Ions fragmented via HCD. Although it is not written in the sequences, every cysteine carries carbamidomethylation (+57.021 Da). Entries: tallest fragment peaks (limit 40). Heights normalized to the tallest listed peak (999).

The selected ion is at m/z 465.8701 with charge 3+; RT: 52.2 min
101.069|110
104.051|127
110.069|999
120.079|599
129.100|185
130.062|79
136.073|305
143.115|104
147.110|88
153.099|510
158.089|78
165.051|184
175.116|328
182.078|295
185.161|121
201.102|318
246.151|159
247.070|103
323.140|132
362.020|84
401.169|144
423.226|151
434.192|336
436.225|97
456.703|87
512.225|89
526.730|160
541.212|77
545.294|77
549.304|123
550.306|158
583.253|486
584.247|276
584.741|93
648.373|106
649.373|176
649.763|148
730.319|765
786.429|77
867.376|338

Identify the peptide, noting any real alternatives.
PMDGQHFCFTR
Assignment confidence: 99%
Not ruled out: none close

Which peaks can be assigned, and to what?
| m/z | ion |
|---|---|
| 101.069 | imm(Q) |
| 104.051 | imm(M) |
| 110.069 | imm(H) |
| 120.079 | imm(F) |
| 158.089 | y1-NH3 |
| 175.116 | y1 |
| 201.102 | a2 |
| 323.140 | internal GQH |
| 423.226 | y3 |
| 434.192 | y6^2 |
| 526.730 | y8^2 |
| 583.253 | y4 |
| 584.247 | y9^2 |
| 649.763 | y10^2 |
| 730.319 | y5 |
| 867.376 | y6 |